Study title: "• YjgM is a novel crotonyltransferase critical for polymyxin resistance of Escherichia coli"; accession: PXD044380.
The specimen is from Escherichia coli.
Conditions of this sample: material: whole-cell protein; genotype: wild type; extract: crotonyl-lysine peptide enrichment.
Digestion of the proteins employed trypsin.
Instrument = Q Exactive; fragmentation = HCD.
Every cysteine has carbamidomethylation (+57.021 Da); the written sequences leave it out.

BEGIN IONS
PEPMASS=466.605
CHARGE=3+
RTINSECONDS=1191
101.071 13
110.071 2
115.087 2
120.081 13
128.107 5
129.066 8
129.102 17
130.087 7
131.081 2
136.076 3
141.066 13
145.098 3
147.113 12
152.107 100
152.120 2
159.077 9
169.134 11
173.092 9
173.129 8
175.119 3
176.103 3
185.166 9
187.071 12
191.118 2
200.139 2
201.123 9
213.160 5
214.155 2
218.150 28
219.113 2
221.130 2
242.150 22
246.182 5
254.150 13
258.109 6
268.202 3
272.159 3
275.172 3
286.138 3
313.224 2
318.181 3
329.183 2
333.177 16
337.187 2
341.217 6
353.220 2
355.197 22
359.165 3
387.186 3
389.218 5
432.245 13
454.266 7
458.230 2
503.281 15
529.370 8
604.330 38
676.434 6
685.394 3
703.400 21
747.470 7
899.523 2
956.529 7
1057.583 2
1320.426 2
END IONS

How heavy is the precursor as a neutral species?
It comes to 1396.793 Da, via (m/z − 1.00728) × 3.

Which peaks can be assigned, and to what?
{"a2": 101.071, "b2": 129.066, "y1-H2O": 129.102, "y1-NH3": 130.087, "y1": 147.113, "y2-H2O": 200.139, "y2-NH3": 201.123, "a3": 214.155, "y2": 218.150, "b3": 242.150, "internal VTA-H2O": 254.150, "internal VTA": 272.159, "internal AVD": 286.138, "a4": 313.224, "y3": 333.177, "internal TGK(+68.03)-H2O": 337.187, "b4": 341.217, "internal GK(+68.03)V": 353.220, "internal TGK(+68.03)": 355.197, "internal TAVD": 387.186, "y4": 432.245, "internal VTGK(+68.03)": 454.266, "y5": 503.281, "y6": 604.330, "y7-H2O": 685.394, "y7": 703.400, "y8": 899.523, "y9": 956.529, "y10": 1057.583}

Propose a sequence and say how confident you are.
GAIVTGK(+68.03)VTAVDAK - 0.99

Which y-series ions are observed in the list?
y1, y2, y3, y4, y5, y6, y7, y8, y9 and y10.